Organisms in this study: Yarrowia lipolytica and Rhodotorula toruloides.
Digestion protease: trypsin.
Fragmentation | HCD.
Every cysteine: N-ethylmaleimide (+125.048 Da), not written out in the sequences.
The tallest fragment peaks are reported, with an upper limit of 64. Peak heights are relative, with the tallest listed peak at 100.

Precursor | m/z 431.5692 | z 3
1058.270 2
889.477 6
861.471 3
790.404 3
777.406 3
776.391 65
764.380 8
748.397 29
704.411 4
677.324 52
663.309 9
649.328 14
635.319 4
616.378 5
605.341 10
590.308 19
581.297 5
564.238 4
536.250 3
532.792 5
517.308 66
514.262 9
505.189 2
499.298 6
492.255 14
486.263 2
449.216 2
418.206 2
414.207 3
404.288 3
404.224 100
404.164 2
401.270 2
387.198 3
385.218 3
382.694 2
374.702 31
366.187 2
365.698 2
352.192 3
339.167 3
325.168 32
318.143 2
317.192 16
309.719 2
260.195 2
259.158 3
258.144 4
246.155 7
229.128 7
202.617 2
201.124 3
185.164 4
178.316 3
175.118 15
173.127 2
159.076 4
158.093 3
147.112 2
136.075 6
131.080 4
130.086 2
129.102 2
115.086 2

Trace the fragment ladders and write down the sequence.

The 3+ precursor at m/z 431.5692 corresponds to a neutral mass of 1291.686 Da.

y series (read from the C-terminus; start 19.018, water plus a proton):
y1 175.118: +156.100 = R
y2 246.155: +71.037 = A
y3 317.192: +71.037 = A
y4 404.224: +87.032 = S
y5 517.308: +113.084 = L/I
y6 616.378: +99.070 = V
Taking the last y ion from MH+ leaves 676.32 = a stretch that the mass alone does not identify

b ladder (N-terminus first), start = proton (1.007):
b 385.218: +384.211 = a stretch that the mass alone does not identify
b 514.262: +129.044 = E
b 677.324: +163.062 = Y
b 776.391: +99.067 = V
b 889.477: +113.086 = L/I

The steps fix (384.211 Da)EYVLSAAR, where a mass stands for residues that they leave open. Leu and Ile weigh the same, so both are written L.

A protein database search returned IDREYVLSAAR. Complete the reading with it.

384.211: IDR, 384.212 by calculation
Calculated mass 1291.688 Da; observed 1291.686 Da.

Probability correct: 0.99
Fragment ions:
175.118  y_1
246.155  y_2
317.192  y_3
404.224  y_4
202.617  y_4^2
517.308  y_5
259.158  y_5^2
616.378  y_6
532.792  y_9^2
590.308  y_10^2
385.218  b_3
514.262  b_4
677.324  b_5
339.167  b_5^2
776.391  b_6
889.477  b_7
158.093  y_1-17
229.128  y_2-17
387.198  y_4-17
499.298  y_5-18
201.124  a_2
486.263  a_4
649.328  a_5
748.397  a_6
131.080  int SA-28
159.076  int SA
449.216  int REY
564.238  int DREY
136.075  imm. Y